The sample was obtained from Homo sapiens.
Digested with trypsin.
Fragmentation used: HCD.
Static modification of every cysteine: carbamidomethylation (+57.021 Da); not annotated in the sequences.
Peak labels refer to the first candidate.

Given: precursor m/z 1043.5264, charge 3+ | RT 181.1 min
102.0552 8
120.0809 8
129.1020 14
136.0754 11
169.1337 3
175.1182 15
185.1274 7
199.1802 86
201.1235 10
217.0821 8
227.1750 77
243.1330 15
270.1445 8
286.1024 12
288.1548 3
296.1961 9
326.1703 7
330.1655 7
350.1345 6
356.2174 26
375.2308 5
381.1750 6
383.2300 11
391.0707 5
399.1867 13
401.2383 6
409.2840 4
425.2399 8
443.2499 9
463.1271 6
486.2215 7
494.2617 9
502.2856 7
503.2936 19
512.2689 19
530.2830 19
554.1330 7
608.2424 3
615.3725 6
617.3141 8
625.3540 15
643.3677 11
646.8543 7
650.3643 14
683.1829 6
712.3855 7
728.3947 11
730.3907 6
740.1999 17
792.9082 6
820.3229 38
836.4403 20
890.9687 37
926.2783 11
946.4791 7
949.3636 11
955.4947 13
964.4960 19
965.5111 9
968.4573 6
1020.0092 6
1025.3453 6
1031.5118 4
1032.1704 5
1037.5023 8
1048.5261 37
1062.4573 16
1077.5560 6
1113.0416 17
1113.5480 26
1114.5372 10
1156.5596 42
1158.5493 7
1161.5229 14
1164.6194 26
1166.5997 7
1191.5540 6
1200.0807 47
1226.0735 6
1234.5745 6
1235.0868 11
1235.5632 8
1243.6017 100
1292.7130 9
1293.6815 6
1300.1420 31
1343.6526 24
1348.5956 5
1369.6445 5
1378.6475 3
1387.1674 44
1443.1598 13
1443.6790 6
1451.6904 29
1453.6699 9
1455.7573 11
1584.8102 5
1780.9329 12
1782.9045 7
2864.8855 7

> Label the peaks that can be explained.
102.0552 (imm E), 120.0809 (imm F), 136.0754 (imm Y), 175.1182 (y1), 199.1802 (a2), 201.1235 (internal SL), 217.0821 (internal ES), 227.1750 (b2), 243.1330 (internal LE), 270.1445 (internal SSL-H2O), 288.1548 (internal SSL), 326.1703 (internal EPV), 330.1655 (internal LES), 356.2174 (b3), 375.2308 (y3), 425.2399 (b4-H2O), 443.2499 (b4), 502.2856 (a5), 503.2936 (y5), 512.2689 (b5-H2O), 530.2830 (b5), 615.3725 (a6), 625.3540 (b6-H2O), 643.3677 (b6), 646.8543 (y11²⁺), 650.3643 (y6), 712.3855 (b7-H2O), 728.3947 (y12²⁺), 730.3907 (b7), 792.9082 (y13²⁺), 836.4403 (y7), 890.9687 (y15²⁺), 946.4791 (y8-H2O), 955.4947 (y16²⁺), 964.4960 (y8), 1020.0092 (y17²⁺), 1037.5023 (precursor-H2O³⁺), 1048.5261 (y18²⁺), 1113.0416 (y19²⁺), 1113.5480 (y19²⁺+i), 1156.5596 (y20²⁺), 1164.6194 (y10), 1191.5540 (y21-NH3²⁺), 1200.0807 (y21²⁺), 1234.5745 (y22-H2O²⁺), 1235.0868 (y22-NH3²⁺), 1243.6017 (y22²⁺), 1292.7130 (y11), 1300.1420 (y23²⁺), 1343.6526 (y24²⁺), 1348.5956 (b13), 1378.6475 (y25-NH3²⁺), 1387.1674 (y25²⁺), 1443.1598 (y26-NH3²⁺), 1451.6904 (y26²⁺), 1455.7573 (y12), 1584.8102 (y13), 1780.9329 (y15)

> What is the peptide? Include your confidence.
LLESSLSSSEGEEPVEYKSLQWFGATVR, 99%

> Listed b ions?
b2, b3, b4, b5, b6, b7 and b13.